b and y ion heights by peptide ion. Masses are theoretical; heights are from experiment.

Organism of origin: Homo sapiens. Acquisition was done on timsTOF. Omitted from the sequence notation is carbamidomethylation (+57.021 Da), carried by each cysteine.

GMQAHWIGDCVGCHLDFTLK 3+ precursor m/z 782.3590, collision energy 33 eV
525.224=49 <b(5)>
595.305=68 <y(10)++>
623.340=39 <y(5)>
675.321=86 <y(11)++>
711.303=81 <b(6)>
736.424=71 <y(6)>
761.345=85 <y(13)++>
824.387=65 <b(7)>
861.869=81 <b(15)++>
910.927=50 <y(15)++>
919.382=100 <b(16)++>
979.456=71 <y(16)++>
996.436=74 <b(9)>
1033.514=43 <y(8)>
1043.440=58 <b(18)++>
1189.603=67 <y(10)>

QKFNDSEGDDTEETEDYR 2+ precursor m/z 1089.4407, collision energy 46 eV
338.182=100 <y(2)>
453.209=30 <y(3)>
518.272=58 <b(4)>
633.299=58 <b(5)>
683.299=60 <y(5)>
812.342=26 <y(6)>
1021.422=58 <b(9)>
1042.432=59 <y(8)>

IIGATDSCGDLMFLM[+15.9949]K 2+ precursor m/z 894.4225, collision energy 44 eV
294.148=100 <y(2)>
355.234=61 <b(4)>
407.232=9 <y(3)>
456.282=63 <b(5)>
554.301=19 <y(4)>
571.309=54 <b(6)>
658.341=69 <b(7)>
685.341=46 <y(5)>
798.425=87 <y(6)>
970.474=52 <y(8)>
1130.504=49 <y(9)>
1217.536=8 <y(10)>
1504.648=74 <y(13)>

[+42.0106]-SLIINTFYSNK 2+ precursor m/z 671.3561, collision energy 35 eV
356.218=80 <b(3)>
658.320=66 <y(5)>
759.367=82 <y(6)>
873.410=61 <y(7)>
986.494=56 <y(8)>
1212.662=100 <y(10)>

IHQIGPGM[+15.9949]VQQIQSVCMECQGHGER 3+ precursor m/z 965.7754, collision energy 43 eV
361.183=65 <y(3)>
379.209=45 <b(3)>
492.293=30 <b(4)>
539.279=63 <b(10)++>
549.314=74 <b(5)>
603.308=100 <b(11)++>

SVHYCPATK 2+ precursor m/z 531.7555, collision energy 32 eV
187.108=16 <b(2)>
248.160=25 <y(2)>
319.198=21 <y(3)>
324.167=56 <b(3)>
416.250=86 <y(4)>
487.230=37 <b(4)>
576.281=73 <y(5)>
647.261=100 <b(5)>
739.344=84 <y(6)>
744.313=14 <b(6)>
815.350=26 <b(7)>
876.403=43 <y(7)>
916.398=11 <b(8)>
975.472=7 <y(8)>

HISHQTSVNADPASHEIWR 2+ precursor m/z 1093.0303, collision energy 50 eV
475.241=100 <b(4)>
995.506=56 <y(8)>
1075.528=78 <b(10)>
1181.570=100 <y(10)>
1190.555=15 <b(11)>

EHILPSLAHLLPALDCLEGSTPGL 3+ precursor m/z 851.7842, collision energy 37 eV
286.176=58 <y(3)>
380.193=50 <b(3)>
387.224=86 <y(4)>
493.277=20 <b(4)>
531.277=66 <y(6)>
612.859=55 <b(11)++>
660.320=62 <y(7)>
696.904=100 <b(13)++>
753.446=91 <b(14)++>
810.959=53 <b(15)++>
890.974=92 <b(16)++>
1012.038=69 <b(18)++>
1040.548=62 <b(19)++>
1084.064=53 <b(20)++>
1134.588=54 <b(21)++>
1224.710=38 <b(11)>

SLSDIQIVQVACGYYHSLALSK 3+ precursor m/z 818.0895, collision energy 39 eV
347.229=5 <y(3)>
403.182=53 <b(4)>
418.266=40 <y(4)>
516.266=60 <b(5)>
531.350=14 <y(5)>
618.382=24 <y(6)>
644.325=45 <b(6)>
649.814=40 <y(11)++>
685.332=26 <y(12)++>
755.441=9 <y(7)>
757.409=23 <b(7)>
848.430=46 <y(15)++>
904.972=35 <y(16)++>
969.001=100 <y(17)++>
984.536=36 <b(9)>
1025.543=67 <y(18)++>
1126.573=52 <y(20)++>
1138.589=19 <y(10)>
1298.620=17 <y(11)>
1369.657=12 <y(12)>
1371.694=11 <b(13)>

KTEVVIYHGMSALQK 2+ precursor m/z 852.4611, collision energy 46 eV
458.261=42 <b(4)>
459.293=64 <y(4)>
557.329=45 <b(5)>
670.413=35 <b(6)>
734.387=69 <y(7)>
833.477=50 <b(7)>
871.445=42 <y(8)>
970.536=58 <b(8)>
1034.509=72 <y(9)>
1147.593=51 <y(10)>
1245.630=21 <b(11)>
1345.730=100 <y(12)>
1557.809=48 <b(14)>

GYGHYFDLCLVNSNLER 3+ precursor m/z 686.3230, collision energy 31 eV
304.162=31 <y(2)>
417.246=28 <y(3)>
472.762=37 <y(8)++>
531.289=26 <y(4)>
557.227=35 <b(9)++>
578.236=43 <b(5)>
618.321=29 <y(5)>
663.303=100 <b(11)++>
732.363=48 <y(6)>
831.432=29 <y(7)>
840.331=29 <b(7)>
944.516=18 <y(8)>
953.415=20 <b(8)>
1104.547=34 <y(9)>
1113.446=18 <b(9)>
1226.530=5 <b(10)>

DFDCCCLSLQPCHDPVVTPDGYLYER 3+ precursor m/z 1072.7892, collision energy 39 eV
304.162=70 <y(2)>
538.160=28 <b(4)>
557.264=80 <y(9)++>
698.191=42 <b(5)>
704.859=47 <y(12)++>
800.394=29 <y(6)>
830.902=100 <y(14)++>
858.221=37 <b(6)>
959.444=50 <y(16)++>
971.306=71 <b(7)>
1002.889=94 <b(16)++>
1012.473=11 <y(8)>
1023.473=49 <y(17)++>
1052.423=46 <b(17)++>
1080.015=49 <y(18)++>
1102.947=56 <b(18)++>
1113.521=42 <y(9)>
1123.531=46 <y(19)++>
1171.422=33 <b(9)>
1212.589=49 <y(10)>
1299.480=30 <b(10)>
1340.104=56 <y(22)++>
1408.711=28 <y(12)>
1420.119=53 <y(23)++>
1477.632=32 <y(24)++>

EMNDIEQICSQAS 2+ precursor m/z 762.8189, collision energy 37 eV
490.160=78 <b(4)>
552.208=78 <y(5)>
665.292=100 <y(6)>
860.345=52 <b(7)>
1035.478=13 <y(9)>
1133.460=65 <b(9)>

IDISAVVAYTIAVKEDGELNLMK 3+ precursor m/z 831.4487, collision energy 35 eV
429.234=19 <b(4)>
588.800=75 <y(10)++>
618.364=7 <y(5)>
862.450=41 <y(15)++>
897.969=51 <y(16)++>
937.991=43 <b(18)++>
947.503=59 <y(17)++>
997.037=100 <y(18)++>
1032.556=34 <y(19)++>
1033.556=61 <b(10)>
1048.498=31 <y(9)>
1076.072=89 <y(20)++>